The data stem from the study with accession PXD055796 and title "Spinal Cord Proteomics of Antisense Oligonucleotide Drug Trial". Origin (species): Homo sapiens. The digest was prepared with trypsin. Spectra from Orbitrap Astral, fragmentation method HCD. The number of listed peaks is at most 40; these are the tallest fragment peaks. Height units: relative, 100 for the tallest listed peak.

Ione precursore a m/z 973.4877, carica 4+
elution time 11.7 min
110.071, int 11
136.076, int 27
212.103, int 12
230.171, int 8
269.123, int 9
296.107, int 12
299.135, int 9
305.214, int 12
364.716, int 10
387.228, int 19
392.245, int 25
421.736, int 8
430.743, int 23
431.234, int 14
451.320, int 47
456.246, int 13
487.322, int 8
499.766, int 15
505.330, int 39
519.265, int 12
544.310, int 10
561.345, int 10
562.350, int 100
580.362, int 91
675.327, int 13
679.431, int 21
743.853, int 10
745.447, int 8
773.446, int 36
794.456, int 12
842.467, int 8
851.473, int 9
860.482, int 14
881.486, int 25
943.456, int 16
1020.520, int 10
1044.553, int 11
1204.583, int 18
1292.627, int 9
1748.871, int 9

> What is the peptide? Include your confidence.
[TMTpro]-SLGPNSC[Carbamidomethyl]SANGPGLYLIHGPNLYC[Carbamidomethyl]YSDVEK[TMTpro]
Posterior probability: 99%

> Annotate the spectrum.
110.071 = immonium H; 136.076 = immonium Y; 212.103 = int. PN; 269.123 = int. GPN; 299.135 = int. PNS; 305.214 = cleaved tag; 392.245 = b1; 451.320 = y1; 487.322 = b2-H2O; 505.330 = b2; 544.310 = int. PGLYL; 562.350 = b3; 580.362 = y2; 675.327 = y8-H2O++; 679.431 = y3; 745.447 = a5; 773.446 = b5; 794.456 = y4; 842.467 = b6-H2O; 860.482 = b6; 881.486 = y5; 943.456 = y13++; 1020.520 = b7; 1044.553 = y6; 1204.583 = y7; 1292.627 = b10

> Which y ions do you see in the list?
y1, y2, y3, y4, y5, y6, y7 and y13.

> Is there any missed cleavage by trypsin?
The peptide contains none.